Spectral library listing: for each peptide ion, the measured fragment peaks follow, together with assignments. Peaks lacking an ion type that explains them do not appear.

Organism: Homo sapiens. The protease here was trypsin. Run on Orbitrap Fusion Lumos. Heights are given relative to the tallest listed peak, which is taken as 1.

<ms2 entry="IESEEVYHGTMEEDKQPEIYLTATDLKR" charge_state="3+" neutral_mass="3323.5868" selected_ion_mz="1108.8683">
<mz>175.119 215.139 227.103 243.134 340.187 416.299 703.411 710.392 765.417 765.912 804.456 917.540 944.399 953.411 987.445 1080.603 1145.495 1169.574 1193.687 1229.620 1238.107 1238.609 1319.628 1322.723 1402.754 1419.782 1534.636 1535.629 1547.853 1649.656 1777.746 1888.814</mz>
<ab>0.112 0.075 0.132 0.109 0.074 0.146 0.093 0.121 0.094 0.106 0.232 0.200 0.085 0.268 0.131 0.399 0.055 0.085 0.166 0.054 0.068 0.151 0.058 0.084 0.054 1.000 0.080 0.086 0.086 0.105 0.074 0.053</ab>
<ion>"y1" "a2" "internal PE" "b2" "internal PEI" "y3" "y6" "y12++" "y13-H2O++" "y13-NH3++" "y7" "y8" "b16-H2O++" "b16++" "b8" "y9" "b10" "y20++" "y10" "y21-NH3++" "y21++" "y21++ 13C" "y22++" "y11" "y12-NH3" "y12" "b13" "b13 13C" "y13" "b14" "b15" "b16-NH3"</ion>
</ms2>
Est. probability: 99%

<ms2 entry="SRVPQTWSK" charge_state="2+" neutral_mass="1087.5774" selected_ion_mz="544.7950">
<mz>129.102 130.086 147.112 159.091 234.145 535.791 536.289 669.366 746.390 827.448 855.463 942.483</mz>
<ab>1.000 0.384 0.672 0.163 0.165 0.326 0.436 0.192 0.175 0.124 0.191 0.141</ab>
<ion>"y1-H2O" "y1-NH3" "y1" "immonium W" "y2" "prec-H2O++" "prec-NH3++" "b6" "y6" "y7-H2O" "b7" "b8"</ion>
</ms2>
Est. probability: 95%